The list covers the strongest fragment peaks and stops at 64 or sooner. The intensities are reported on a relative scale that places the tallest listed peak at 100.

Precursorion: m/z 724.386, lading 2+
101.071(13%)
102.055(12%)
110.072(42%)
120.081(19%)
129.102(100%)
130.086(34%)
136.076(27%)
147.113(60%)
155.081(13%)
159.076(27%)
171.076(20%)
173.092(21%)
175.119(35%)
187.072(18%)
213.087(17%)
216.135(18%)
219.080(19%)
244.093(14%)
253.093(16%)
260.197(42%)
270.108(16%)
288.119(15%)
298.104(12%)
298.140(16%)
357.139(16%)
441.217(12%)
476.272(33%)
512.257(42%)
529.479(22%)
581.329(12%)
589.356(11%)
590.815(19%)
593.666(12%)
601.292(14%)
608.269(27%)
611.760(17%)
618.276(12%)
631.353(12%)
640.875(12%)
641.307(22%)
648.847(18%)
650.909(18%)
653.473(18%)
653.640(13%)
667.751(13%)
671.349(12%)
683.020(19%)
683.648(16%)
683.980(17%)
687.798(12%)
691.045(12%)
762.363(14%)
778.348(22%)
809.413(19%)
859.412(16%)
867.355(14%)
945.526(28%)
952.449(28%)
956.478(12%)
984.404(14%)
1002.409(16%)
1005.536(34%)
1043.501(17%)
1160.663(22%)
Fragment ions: y1-18 at 129.10, y1 at 147.11, y2 at 260.20, y1-17 at 130.09, y4 at 476.27, y8 at 945.53, a2 at 159.08, y10 at 1160.66, b2 at 187.07, b8 at 859.41, b4-18 at 357.14, b3-18 at 270.11, b3 at 288.12, imm Q at 101.07, b6 at 618.28, imm E at 102.06, y11^2+ at 631.35, y5 at 589.36
Putative peptide: DATSKDQLISELK - 0.99
Elemental formula: C61H106N16O24 | Theoretical neutral mass: 1446.7566 Da | Matched intensity: 36% | From protein: Golgin subfamily A member 3 (GOLGA3, Q08378) | Taxon: Homo sapiens | Stretches of unproven order: D1-A2, S4-K5, Q7-L8, S10-E11

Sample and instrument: The sample was obtained from Homo sapiens. Sample conditions: strain: HEK293T; material: cells; treatment: paclitaxel (mitotic arrest); time: mitosis; medium: DMEM with 10% fetal bovine serum; extract: anti-FLAG immunoprecipitation, in-gel digest. Digestion of the proteins employed trypsin. Which instrument and fragmentation? Q Exactive HF and HCD.